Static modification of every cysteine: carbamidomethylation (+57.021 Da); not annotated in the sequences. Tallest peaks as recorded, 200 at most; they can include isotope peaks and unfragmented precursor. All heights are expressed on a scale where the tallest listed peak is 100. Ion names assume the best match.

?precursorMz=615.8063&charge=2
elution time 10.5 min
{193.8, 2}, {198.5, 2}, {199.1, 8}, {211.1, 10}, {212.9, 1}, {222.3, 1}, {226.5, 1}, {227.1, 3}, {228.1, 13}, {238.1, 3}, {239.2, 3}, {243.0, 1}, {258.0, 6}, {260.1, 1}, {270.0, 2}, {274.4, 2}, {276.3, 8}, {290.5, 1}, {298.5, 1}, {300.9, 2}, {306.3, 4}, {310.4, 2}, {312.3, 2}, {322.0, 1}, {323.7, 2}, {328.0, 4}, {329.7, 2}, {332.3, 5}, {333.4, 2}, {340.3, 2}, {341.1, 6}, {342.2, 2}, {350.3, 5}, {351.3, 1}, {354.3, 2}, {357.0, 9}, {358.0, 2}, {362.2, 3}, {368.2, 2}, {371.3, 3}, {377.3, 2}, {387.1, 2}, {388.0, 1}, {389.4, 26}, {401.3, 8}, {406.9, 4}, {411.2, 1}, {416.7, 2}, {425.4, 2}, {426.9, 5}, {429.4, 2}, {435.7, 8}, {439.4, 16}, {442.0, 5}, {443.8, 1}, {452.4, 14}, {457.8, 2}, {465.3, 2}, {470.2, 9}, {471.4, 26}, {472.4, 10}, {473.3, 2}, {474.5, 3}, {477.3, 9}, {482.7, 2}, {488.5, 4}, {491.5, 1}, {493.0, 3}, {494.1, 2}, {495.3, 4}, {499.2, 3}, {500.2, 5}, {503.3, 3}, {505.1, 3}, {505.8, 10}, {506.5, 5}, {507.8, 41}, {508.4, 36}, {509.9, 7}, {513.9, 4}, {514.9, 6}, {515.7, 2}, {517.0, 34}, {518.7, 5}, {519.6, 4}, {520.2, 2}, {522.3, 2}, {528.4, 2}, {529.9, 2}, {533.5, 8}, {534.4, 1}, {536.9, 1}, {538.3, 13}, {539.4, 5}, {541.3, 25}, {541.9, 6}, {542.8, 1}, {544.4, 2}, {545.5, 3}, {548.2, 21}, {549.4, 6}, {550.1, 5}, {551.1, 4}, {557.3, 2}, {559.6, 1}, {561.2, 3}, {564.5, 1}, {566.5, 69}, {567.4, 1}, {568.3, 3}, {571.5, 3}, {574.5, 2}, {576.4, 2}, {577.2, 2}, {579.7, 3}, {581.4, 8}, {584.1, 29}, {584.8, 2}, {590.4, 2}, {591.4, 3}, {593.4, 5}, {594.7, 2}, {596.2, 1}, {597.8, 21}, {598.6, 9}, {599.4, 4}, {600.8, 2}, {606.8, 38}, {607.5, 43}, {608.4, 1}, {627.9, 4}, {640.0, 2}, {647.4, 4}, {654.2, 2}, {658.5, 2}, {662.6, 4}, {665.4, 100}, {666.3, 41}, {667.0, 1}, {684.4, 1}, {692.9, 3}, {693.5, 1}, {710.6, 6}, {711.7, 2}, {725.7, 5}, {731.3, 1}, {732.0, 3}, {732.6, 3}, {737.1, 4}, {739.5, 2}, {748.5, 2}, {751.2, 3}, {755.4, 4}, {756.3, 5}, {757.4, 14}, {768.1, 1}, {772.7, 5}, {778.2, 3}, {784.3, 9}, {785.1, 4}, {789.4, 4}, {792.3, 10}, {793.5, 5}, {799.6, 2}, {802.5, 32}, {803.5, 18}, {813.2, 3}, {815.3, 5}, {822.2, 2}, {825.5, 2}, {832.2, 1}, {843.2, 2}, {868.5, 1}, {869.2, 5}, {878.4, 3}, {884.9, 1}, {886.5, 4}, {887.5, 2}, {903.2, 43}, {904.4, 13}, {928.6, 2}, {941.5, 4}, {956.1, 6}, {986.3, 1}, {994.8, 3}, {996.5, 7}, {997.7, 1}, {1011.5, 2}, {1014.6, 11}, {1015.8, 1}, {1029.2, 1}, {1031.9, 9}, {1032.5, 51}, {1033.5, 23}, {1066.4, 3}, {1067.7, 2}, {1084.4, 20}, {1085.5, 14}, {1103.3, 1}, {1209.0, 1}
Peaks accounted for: y2 276.3; y3 439.4; y4 568.3; y5 665.4; y6 802.5; y7 903.2; y7^2 452.4; y8 1032.5; y8^2 517.0; b7 792.3; b9 1084.4; y5-H2O 647.4; y8-H2O 1014.6; a4 401.3; b5 or y9^2 566.5; precursor-H2O^2 606.8; y5 M+1 666.3; b7 M+1 793.5; y6 M+1 803.5; y8-H2O M+1 1015.8; y8 M+1 1033.5; b9 M+1 1085.5
Assignment: VVETHPEYEK [confident]
Chemical formula: C55H83N13O19 | Calculated monoisotopic mass: 1229.5928 Da | Bonds covered: 8 of 9 | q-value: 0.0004 | Taxon: Anaerotignum neopropionicum | Measured neutral mass: 1229.598 Da | Stretches of unproven order: none

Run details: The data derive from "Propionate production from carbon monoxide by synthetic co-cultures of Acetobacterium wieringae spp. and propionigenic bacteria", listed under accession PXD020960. Organisms in this study: Acetobacterium wieringae and Anaerotignum neopropionicum DSM 3847. Conditions of this sample: strain: Acetobacterium wieringae strain JM + Anaerotignum neopropionicum DSM 3847; material: cell pellet; treatment: carbon monoxide with 20 mM acetate; medium: basal medium with 1 mM formate, 0.1 g/L yeast extract, 20 mM acetate, CO/N2/CO2 (50:30:20) headspace; time: day 4; extract: SDS lysate, in-gel trypsin digest; fraction: gel slice 2. The digest was prepared with trypsin. Precursors were fragmented using CID; instrument: LTQ Orbitrap. Fragments were measured at unit resolution, so match them within 0.5 m/z.